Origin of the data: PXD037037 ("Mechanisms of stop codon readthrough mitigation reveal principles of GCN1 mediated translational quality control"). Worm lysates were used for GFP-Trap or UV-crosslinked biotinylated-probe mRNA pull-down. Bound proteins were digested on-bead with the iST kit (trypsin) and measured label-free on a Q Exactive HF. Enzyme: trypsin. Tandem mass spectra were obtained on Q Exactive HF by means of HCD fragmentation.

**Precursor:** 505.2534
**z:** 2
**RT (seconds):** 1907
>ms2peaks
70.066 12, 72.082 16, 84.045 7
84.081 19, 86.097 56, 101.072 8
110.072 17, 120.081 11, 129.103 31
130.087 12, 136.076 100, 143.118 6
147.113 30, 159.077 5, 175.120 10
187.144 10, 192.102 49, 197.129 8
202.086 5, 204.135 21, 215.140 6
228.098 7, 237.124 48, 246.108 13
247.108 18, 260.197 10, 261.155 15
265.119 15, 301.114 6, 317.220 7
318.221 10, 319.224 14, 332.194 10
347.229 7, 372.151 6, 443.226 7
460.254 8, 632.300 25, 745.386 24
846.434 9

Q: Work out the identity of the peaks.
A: 147.113 = y1 +K; 261.155 = y2 +N; 332.194 = y3 +A; 460.254 = y4 +Q; 632.300 = y6 +GD; 745.386 = y7 +L; 846.434 = y8 +T; 265.119 = b2 +YT; 129.103 = y1-18; 130.087 = y1-17; 443.226 = y4-17; 247.108 = b2-18; 237.124 = a2; 187.144 = internal TL-28; 197.129 = internal TL-18; 215.140 = internal TL; 301.114 = internal GDQ; 372.151 = internal GDQA; 84.045 = imm. Q-17; 84.081 = imm. K-17; 86.097 = imm. L/I; 101.072 = imm. Q; 136.076 = imm. Y

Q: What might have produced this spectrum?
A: YTLGDQANK
Posterior probability: 99%

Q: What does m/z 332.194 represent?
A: m/z 332.194 is assigned as y3, that is, the last 3 residues (ANK), charge 1+.

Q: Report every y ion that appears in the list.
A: y1, y2, y3, y4, y6, y7 and y8.